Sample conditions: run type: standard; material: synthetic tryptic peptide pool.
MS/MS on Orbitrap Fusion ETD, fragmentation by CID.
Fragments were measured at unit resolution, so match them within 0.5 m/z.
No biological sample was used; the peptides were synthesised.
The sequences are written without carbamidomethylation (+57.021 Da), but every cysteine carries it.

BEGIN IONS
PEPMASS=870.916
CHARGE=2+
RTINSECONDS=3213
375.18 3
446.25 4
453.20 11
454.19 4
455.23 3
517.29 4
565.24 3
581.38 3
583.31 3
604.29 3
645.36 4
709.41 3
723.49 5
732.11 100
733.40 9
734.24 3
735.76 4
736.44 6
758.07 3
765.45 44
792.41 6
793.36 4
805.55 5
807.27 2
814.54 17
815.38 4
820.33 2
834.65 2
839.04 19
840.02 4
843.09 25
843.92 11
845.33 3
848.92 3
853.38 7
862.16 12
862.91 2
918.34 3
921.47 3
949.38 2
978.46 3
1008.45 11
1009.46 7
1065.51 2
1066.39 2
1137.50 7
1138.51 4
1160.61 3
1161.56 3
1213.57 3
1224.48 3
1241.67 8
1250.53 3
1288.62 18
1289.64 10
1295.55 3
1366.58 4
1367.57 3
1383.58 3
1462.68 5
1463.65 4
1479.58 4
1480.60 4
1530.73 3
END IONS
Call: MFPDLESEFQAAISR
How sure: confident
Modifications: none
Monoisotopic mass: 1739.8189 Da
Precursor neutral mass: 1739.817 Da
Residues the ladder does not order: P3-D4, S14-R15
Ion assignments:
- 375.18: y3
- 446.25: y4
- 517.29: y5
- 604.29: b5
- 645.36: y6
- 732.11: y13^2+
- 733.40: b6
- 734.24: b6 isotope
- 792.41: y7
- 805.55: y14^2+
- 820.33: b7
- 862.16: p-H2O^2+
- 921.47: y8
- 949.38: b8
- 1008.45: y9
- 1009.46: y9 isotope
- 1137.50: y10
- 1138.51: y10 isotope
- 1224.48: b10
- 1250.53: y11
- 1295.55: b11
- 1366.58: b12
- 1367.57: b12 isotope
- 1479.58: b13
- 1480.60: b13 isotope